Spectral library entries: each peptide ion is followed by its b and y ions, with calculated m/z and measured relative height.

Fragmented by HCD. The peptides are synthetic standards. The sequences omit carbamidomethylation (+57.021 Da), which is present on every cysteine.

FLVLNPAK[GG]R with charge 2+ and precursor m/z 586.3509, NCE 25
175.12/9 y1
261.16/75 b2
293.18/2 y4++
350.20/5 y5++
360.23/54 b3
406.74/6 y6++
417.26/3 y2
456.27/26 y7++
473.31/11 b4
488.29/6 y3
512.82/4 y8++
585.35/100 y4
587.36/12 b5
699.39/79 y5
812.47/67 y6
911.54/42 y7
997.58/2 b8
1024.63/1 y8

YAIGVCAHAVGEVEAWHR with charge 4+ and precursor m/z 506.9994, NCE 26
175.12/6 y1
235.11/60 b2
249.63/2 y3++
285.15/6 y4++
312.18/9 y2
348.19/4 b3
349.67/7 y5++
399.21/10 y6++
492.24/5 y8++
498.26/23 y3
507.91/12 y13+++
540.93/16 y14+++
541.77/3 y9++
559.94/96 y15+++
569.29/29 y4
577.29/5 y10++
597.63/100 y16+++
614.79/2 b12++
621.31/15 y17+++
681.34/13 y12++
698.34/27 y5
761.35/35 y13++
797.41/7 y6
810.89/8 y14++
839.40/64 y15++
983.47/9 y8
1082.54/3 y9
1153.57/3 y10

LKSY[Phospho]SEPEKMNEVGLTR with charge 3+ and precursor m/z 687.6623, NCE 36
175.12/33 y1
242.19/21 b2
276.17/12 y2
389.25/4 y3
446.27/57 y4
524.28/22 y9++
545.34/59 y5
572.25/4 b4
637.33/40 y11++
674.38/37 y6
788.43/93 y7
885.38/4 b7
910.40/34 y15++
919.47/100 y8
1014.42/19 b8
1047.56/29 y9
1176.60/11 y10
1273.66/42 y11

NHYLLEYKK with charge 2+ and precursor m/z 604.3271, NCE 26
147.11/26 y1
252.11/89 b2
415.17/27 b3
438.27/17 y3
528.26/14 b4
547.31/33 y8++
567.31/5 y4
641.34/7 b5
680.40/14 y5
770.38/22 b6
793.48/27 y6
933.45/22 b7
956.55/100 y7
1061.54/8 b8

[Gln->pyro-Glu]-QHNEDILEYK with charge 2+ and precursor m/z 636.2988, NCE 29
147.11/41 y1
249.10/100 b2
310.18/100 y2
363.14/46 b3
417.19/1 b7++
439.22/27 y3
492.18/28 b4
552.30/33 y4
580.78/5 y9++
607.21/74 b5
665.39/21 y5
720.29/56 b6
780.41/29 y6
833.38/26 b7
909.46/22 y7
962.42/34 b8
1023.50/54 y8
1125.48/3 b9

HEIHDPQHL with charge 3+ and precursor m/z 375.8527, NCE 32
132.10/12 y1
247.64/9 y4++
259.13/64 b4++
267.11/100 b2
269.16/84 y2
316.64/48 b5++
365.17/10 b6++
373.68/19 y6++
380.19/89 b3
397.22/5 y3
429.20/6 b7++
494.27/22 y4
517.25/10 b4
609.30/6 y5
632.28/40 b5
729.33/3 b6
746.36/5 y6
857.39/7 b7

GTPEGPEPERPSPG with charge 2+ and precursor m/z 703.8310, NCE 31
159.08/2 b2
173.09/7 y2
357.18/3 y4
385.17/2 b4
442.19/3 b5
483.24/3 y9++
511.75/6 y10++
513.28/3 y5
624.80/100 y12++
675.32/1 y13++
739.37/20 y7
868.42/2 y8
965.47/17 y9
1022.49/24 y10
1050.49/2 b10
1151.53/5 y11
1234.57/1 b12
1248.59/4 y12

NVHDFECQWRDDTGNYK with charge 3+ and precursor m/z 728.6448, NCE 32
147.11/35 y1
214.12/14 b2
310.18/31 y2
351.18/33 b3
424.22/4 y3
466.20/16 b4
481.24/6 y4
582.29/37 y5
613.27/6 b5
697.32/8 y6
721.81/20 y11++
742.32/6 b6
744.31/4 b11++
786.33/14 y12++
801.82/8 b12++
812.34/8 y7
852.35/4 b13++
859.86/57 y13++
880.86/10 b14++
917.38/100 y14++
937.88/27 b15++
968.44/4 y8
985.91/92 y15++
1019.41/4 b16++
1154.52/4 y9

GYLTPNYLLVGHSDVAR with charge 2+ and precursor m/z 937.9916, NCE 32
175.12/9 y1
221.09/43 b2
246.16/4 y2
334.18/34 b3
345.22/24 y3
435.22/22 b4
460.25/10 y4
533.80/2 y10++
547.28/11 y5
615.34/3 y11++
672.36/4 y12++
684.34/16 y6
720.88/38 y13++
741.36/76 y7
771.41/9 y14++
809.38/2 b7
840.43/53 y8
922.47/1 b8
953.52/52 y9
1066.60/32 y10
1229.66/15 y11
1343.71/9 y12
1440.76/100 y13
1541.81/10 y14
1654.89/2 y15